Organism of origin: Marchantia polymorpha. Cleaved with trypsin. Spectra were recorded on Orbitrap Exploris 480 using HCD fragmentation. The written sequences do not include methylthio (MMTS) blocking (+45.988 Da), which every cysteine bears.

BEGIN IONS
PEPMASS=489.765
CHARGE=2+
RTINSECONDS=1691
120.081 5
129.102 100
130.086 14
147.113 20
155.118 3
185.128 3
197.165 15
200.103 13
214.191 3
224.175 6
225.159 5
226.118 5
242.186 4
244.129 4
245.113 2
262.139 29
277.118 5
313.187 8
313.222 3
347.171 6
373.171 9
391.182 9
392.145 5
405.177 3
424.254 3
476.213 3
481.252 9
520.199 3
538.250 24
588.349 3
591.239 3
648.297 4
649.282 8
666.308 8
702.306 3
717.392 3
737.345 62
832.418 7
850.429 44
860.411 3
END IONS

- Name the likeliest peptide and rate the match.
  KLAQFEDK (0.99)

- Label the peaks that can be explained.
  {"imm(F)": 120.081, "y1-H2O": 129.102, "y1-NH3": 130.086, "y1": 147.113, "int LA": 185.128, "int AQ": 200.103, "a2": 214.191, "b2-H2O": 224.175, "b2-NH3": 225.159, "b2": 242.186, "y2-H2O": 244.129, "y2-NH3": 245.113, "y2": 262.139, "int FE": 277.118, "int LAQ": 313.187, "b3": 313.222, "int AQF": 347.171, "y3-H2O": 373.171, "y3": 391.182, "int FED": 392.145, "int QFE": 405.177, "b4-NH3": 424.254, "int AQFE": 476.213, "prec-NH3^2": 481.252, "int QFED": 520.199, "y4": 538.250, "b5": 588.349, "y5-H2O": 648.297, "y5-NH3": 649.282, "y5": 666.308, "b6": 717.392, "y6": 737.345, "b7": 832.418, "y7": 850.429}

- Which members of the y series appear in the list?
  y1, y2, y3, y4, y5, y6 and y7.

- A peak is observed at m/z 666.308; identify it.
  The peak at m/z 666.308 comes from y5, that is, the last 5 residues (QFEDK), charge 1+.